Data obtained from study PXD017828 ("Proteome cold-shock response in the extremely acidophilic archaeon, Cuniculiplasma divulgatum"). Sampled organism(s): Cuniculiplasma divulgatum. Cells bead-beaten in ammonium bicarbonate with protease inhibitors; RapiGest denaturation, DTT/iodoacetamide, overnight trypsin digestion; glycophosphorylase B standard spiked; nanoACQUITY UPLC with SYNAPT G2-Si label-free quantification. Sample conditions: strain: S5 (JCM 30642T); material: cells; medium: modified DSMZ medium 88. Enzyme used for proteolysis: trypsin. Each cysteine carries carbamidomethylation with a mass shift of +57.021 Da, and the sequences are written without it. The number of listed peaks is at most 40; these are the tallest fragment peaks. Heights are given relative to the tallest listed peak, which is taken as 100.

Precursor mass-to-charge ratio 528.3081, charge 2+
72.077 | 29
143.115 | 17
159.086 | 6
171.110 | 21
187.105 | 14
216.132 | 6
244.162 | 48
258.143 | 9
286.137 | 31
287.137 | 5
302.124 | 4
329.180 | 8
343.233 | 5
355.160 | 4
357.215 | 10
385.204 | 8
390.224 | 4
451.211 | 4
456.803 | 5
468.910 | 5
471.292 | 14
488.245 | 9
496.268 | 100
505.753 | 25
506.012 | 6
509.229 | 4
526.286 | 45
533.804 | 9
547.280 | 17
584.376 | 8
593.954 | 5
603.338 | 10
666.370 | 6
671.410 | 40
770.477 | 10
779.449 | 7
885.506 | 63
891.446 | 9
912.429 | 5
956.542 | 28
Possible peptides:
1) VADVSIGAVPK: 99%
Precursor mass error: -0.6 ppm
Matched intensity: 45%
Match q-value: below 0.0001
Protein match: Thiol-disulfide isomerase or thioredoxin (CPM_0859, A0A1N5UA86)
Species: Cuniculiplasma divulgatum
Precursor neutral mass: 1054.602 Da
Order not fixed by the main ion series: G7-A8, P10-K11
Peak annotations: 171.110 = b2, 244.162 = y2, 258.143 = a3, 286.137 = b3, 329.180 = internal SIGA, 343.233 = y3, 357.215 = a4, 385.204 = b4, 471.292 = y5, 584.376 = y6, 671.410 = y7, 770.477 = y8, 885.506 = y9, 956.542 = y10